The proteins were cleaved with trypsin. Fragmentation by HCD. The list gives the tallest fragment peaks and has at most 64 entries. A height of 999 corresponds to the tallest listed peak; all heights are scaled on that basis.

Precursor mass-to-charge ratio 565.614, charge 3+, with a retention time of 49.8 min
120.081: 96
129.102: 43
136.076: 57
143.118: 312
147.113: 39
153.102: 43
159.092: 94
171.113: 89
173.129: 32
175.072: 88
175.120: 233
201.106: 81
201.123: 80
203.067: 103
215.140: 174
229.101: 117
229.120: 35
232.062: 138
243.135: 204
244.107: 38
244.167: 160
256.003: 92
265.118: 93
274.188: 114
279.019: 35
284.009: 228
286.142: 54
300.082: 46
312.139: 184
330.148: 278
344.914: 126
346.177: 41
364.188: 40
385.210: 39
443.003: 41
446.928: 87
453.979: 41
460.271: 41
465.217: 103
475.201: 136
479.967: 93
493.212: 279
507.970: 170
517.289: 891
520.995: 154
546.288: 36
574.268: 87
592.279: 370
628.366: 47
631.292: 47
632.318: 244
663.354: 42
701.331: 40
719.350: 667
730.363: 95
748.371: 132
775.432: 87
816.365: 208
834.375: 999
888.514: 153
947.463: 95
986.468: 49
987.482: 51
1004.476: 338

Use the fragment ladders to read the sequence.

Since the precursor at m/z 565.614 has charge 3+, its neutral mass is 1693.820 Da.

Here is the y series, read from the C-terminus and starting from water plus a proton (19.018):
y1 175.120: +156.102 = R
y2 274.188: +99.068 = V
y3 460.271: +186.083 = W
y4 517.289: +57.018 = G
y5 632.318: +115.029 = D
y6 719.350: +87.032 = S
y7 834.375: +115.025 = D
y8 947.463: +113.088 = L/I
y9 1004.476: +57.013 = G
Gap from the last y ion to MH+: 690.35 = an unassigned stretch

Reading from the N-terminal end, the b series starts at a proton (1.007):
b2 229.101: +228.094 = a gap consistent with D + L/I, or E + V, or M + P, or N + N
b3 330.148: +101.047 = T
b4 493.212: +163.064 = Y
b5 592.279: +99.067 = V
b? 748.371: +156.092 = a gap consistent with R, or G + V

Joining the ladders at b 592.279 and y 1004.476: 99.08 = V

These steps get as far as {228.094}TYVVGLDSDGWVR, leaving the gaps open. Mass does not tell L from I, so L stands for either.

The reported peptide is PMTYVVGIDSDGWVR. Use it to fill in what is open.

228.094 = PM (calculated 228.093)
The peptide's calculated mass is 1693.813 Da.

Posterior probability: 99%
Peaks accounted for:
- 136.08: imm Y
- 143.12: int(GI-CO)
- 159.09: imm W
- 171.11: int(GI)
- 175.07: int(DS-CO)
- 175.12: y1
- 201.11: a2
- 201.12: int(ID-CO)
- 203.07: int(DS)
- 229.10: b2
- 229.12: int(ID)
- 244.11: int(GW)
- 265.12: int(TY)
- 274.19: y2
- 286.14: int(GID)
- 312.14: b3-H2O
- 330.15: b3
- 346.18: int(TYV-H2O)
- 364.19: int(TYV)
- 385.21: int(VGID)
- 460.27: y3
- 465.22: a4
- 475.20: b4-H2O
- 493.21: b4
- 517.29: y4
- 574.27: b5-H2O
- 592.28: b5
- 632.32: y5
- 701.33: y6-H2O
- 719.35: y6
- 730.36: b7-H2O
- 748.37: b7
- 816.37: y7-H2O
- 834.38: y7
- 947.46: y8
- 986.47: y9-H2O
- 1004.48: y9